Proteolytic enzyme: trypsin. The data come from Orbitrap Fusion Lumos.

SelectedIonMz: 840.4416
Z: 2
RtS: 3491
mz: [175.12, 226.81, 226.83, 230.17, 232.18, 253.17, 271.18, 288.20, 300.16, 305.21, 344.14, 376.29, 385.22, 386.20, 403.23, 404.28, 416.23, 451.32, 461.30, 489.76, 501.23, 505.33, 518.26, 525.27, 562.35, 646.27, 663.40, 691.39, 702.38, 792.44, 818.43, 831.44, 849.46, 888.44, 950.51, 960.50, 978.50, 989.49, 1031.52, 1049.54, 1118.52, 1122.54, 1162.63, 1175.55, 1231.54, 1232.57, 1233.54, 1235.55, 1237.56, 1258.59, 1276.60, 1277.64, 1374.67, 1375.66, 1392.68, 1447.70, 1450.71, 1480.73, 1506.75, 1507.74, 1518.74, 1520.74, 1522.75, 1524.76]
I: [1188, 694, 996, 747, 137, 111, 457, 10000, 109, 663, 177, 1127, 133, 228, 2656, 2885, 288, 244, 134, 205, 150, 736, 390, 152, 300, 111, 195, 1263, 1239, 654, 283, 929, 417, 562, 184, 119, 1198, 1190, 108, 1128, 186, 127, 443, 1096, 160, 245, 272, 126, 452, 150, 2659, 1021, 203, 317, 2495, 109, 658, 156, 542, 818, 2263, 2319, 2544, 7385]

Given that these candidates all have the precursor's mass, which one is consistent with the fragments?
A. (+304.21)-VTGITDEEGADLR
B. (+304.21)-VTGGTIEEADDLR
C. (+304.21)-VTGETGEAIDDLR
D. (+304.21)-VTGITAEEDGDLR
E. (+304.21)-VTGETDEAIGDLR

Option C. Matched b and y ions: 11 for A, 13 for B, 20 for C, 11 for D and 15 for E.

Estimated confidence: firm, 99%
Annotated peaks: 175.12 y1 | 271.18 y2-NH3 | 288.20 y2 | 300.16 AID internal | 305.21 cleaved tag | 344.14 IDD internal | 376.29 a1 | 385.22 y3-H2O | 386.20 y3-NH3 | 403.23 y3 | 404.28 b1 | 501.23 y4-NH3 | 505.33 b2 | 518.26 y4 | 562.35 b3 | 663.40 a4 | 691.39 b4 | 702.38 y6 | 792.44 b5 | 849.46 b6 | 888.44 y8 | 950.51 a7 | 960.50 b7-H2O | 978.50 b7 | 989.49 y9 | 1031.52 b8-H2O | 1049.54 b8 | 1118.52 y10 | 1162.63 b9 | 1175.55 y11 | 1258.59 y12-H2O | 1276.60 y12 | 1374.67 b11-H2O | 1375.66 b11-H2O iso1 | 1392.68 b11